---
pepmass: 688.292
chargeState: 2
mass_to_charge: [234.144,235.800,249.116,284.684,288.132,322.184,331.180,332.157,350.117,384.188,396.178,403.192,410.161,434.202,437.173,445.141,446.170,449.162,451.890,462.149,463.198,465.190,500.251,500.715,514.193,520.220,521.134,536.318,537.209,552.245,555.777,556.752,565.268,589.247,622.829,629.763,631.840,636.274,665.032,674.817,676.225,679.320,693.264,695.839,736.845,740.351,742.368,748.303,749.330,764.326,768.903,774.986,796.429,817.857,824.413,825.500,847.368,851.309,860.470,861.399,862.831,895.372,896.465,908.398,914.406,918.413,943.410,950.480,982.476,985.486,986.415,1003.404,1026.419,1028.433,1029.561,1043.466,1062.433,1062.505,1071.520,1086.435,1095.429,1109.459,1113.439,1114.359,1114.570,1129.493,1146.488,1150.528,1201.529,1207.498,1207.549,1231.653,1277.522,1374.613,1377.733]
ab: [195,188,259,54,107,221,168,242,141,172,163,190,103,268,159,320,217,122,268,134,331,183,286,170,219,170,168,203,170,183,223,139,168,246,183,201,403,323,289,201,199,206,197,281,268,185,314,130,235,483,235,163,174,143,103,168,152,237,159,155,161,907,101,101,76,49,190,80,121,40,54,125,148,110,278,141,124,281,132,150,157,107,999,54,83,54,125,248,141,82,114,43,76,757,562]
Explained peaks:
* 636.274 = y5
* 764.326 = y6 +Q
* 895.372 = y7 +M
* 1026.419 = y8 +M
* 1113.439 = y9 +S
* 1086.435 = b9
* 1095.429 = y9-H2O
* 332.157 = b3-H2O
* 463.198 = b4-H2O
* 350.117 = internal SMM
Plausible peptides:
1. VYSMMQSQMDR	confident
Modifications: none | Formula: C55H90N16O19S3 | Calculated monoisotopic mass: 1374.5730 Da | Share of listed intensity explained: 20% | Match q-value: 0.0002 | Neutral mass: 1374.569 Da

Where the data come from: Sample organism: Mus musculus. Recorded for this sample: material: sperm from caudal epididymis; time: 8 weeks old; multiplexed genotypes: Tmem232 knockout and wild type. Cleavage enzyme: trypsin. Instrument: timsTOF Pro. Fragment m/z values are singly charged equivalents where a charge could be assigned, and as recorded otherwise.